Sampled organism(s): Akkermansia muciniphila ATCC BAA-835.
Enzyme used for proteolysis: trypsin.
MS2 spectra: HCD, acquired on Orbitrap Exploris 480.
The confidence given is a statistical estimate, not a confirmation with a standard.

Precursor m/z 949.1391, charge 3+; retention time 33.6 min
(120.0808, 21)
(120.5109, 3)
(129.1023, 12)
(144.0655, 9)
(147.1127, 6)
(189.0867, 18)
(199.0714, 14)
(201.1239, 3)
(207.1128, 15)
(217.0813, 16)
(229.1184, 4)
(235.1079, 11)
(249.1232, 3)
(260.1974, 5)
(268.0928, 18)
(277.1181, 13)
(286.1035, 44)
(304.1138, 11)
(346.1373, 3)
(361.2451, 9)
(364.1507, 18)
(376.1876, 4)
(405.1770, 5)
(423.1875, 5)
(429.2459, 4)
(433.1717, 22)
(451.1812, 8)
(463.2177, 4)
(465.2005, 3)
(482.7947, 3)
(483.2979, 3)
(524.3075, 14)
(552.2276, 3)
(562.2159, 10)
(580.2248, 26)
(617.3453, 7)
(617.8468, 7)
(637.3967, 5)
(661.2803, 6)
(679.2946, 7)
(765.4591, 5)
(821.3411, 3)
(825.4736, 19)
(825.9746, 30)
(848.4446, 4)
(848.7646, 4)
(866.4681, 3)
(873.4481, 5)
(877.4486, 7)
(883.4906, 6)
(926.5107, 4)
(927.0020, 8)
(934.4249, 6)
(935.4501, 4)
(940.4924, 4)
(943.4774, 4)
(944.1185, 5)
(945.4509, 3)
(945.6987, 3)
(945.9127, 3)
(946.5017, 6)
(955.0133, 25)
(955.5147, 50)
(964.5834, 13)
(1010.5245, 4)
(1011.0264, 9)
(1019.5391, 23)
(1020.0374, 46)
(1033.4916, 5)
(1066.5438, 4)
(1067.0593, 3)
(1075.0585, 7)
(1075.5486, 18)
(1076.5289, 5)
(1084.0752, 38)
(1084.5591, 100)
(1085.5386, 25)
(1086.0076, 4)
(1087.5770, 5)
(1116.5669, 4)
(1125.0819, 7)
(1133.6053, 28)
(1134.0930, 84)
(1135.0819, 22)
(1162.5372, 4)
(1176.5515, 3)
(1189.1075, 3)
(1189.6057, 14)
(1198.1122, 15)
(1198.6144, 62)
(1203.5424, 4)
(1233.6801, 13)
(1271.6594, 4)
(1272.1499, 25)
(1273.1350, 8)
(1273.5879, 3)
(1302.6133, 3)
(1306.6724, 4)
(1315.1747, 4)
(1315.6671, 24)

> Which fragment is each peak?
y1 +K (147.11) | y2 +L (260.20) | y3 +T (361.25) | y4 +Y (524.31) | y5 +I (637.40) | y6 +Q (765.46) | y8 +AK (964.58) | y8++ (482.79) | y11 +PGD (1233.68) | y11++ (617.35) | y14++ +FRI (825.47) | y16++ +SD (926.51) | y17++ +G (955.01) | y18++ +E (1019.54) | y20++ +VE (1133.61) | y21++ +E (1198.11) | y22++ +F (1271.66) | y23++ +S (1315.17) | b2 +DT (217.08) | b3 +S (304.11) | b4 +F (451.18) | b5 +E (580.22) | b6 +V (679.29) | y1-H2O (129.10) | y17-NH3++ (946.50) | y18-H2O++ (1010.52) | y18-NH3++ (1011.03) | y19-H2O++ (1075.06) | y19-NH3++ (1075.55) | y20-NH3++ (1125.08) | y21-H2O++ (1189.11) | y21-NH3++ (1189.61) | b2-H2O (199.07) | b3-H2O (286.10) | b4-H2O (433.17) | b5-H2O (562.22) | b6-H2O (661.28) | a2 (189.09) | a4 (423.19) | a5 (552.23) | int(EV-CO) (201.12) | int(SF-CO) (207.11) | int(EV) (229.12) | int(SF) (235.11) | int(FE-CO) (249.12) | int(FE) (277.12) | int(SFE-H2O) (346.14) | int(SFE) (364.15) | int(FEV) (376.19) | int(SFEV) (463.22) | int(TSFE) (465.20) | F immonium (120.08) | y8++ isotope (483.30) | y11++ isotope (617.85) | y14++ isotope (825.97) | y17++ isotope (955.51) | y18++ isotope (1020.04)

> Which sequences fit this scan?
DTSFEVEEGSDFRIPGDAKQIYTLK
Certainty: 99%

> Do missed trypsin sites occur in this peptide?
The peptide has 2, after R13 and K19.

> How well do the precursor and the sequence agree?
Computed m/z 949.1345, giving +4.8 ppm error.

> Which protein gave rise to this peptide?
Uncharacterized protein (Amuc_1099, B2UR40), residues 287 to 311.

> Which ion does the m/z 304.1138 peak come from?
That's b3 at m/z 304.1138, in other words the first 3 residues (DTS), charge 1+.